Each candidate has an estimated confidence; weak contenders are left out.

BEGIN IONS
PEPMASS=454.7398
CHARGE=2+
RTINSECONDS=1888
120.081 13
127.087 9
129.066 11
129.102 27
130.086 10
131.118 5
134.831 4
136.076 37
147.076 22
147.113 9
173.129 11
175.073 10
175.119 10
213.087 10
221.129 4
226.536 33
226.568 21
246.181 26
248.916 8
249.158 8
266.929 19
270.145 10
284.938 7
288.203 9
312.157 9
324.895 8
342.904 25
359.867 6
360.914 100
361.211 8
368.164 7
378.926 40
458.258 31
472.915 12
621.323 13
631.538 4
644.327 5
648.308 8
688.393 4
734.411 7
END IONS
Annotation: 136.076 is imm(Y); 458.258 is y4; 129.102 is y1-H2O; 246.181 is y2; 147.076 is a2; 621.323 is y5; 270.145 is b3-H2O; 130.086 is y1-NH3; 175.073 is b2; 147.113 is y1; 312.157 is int PDV; 361.211 is y3; 734.411 is y6
Putative IDs:
1) SSLYPDVK, probability 99%
Mods: none
Matched intensity: 35%
Protein: Glucosidase II subunit alpha (FOMPIDRAFT_158335, S8ECS5)
Protein positions: 75-82
Residues the ladder does not order: none

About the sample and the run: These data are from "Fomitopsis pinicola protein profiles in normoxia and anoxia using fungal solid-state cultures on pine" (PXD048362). The sample material stems from Fomitopsis pinicola. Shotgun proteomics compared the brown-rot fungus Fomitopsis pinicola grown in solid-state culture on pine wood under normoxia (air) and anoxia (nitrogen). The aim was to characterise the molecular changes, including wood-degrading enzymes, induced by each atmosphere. The digest was prepared with trypsin. MS instrument: Orbitrap Exploris 480.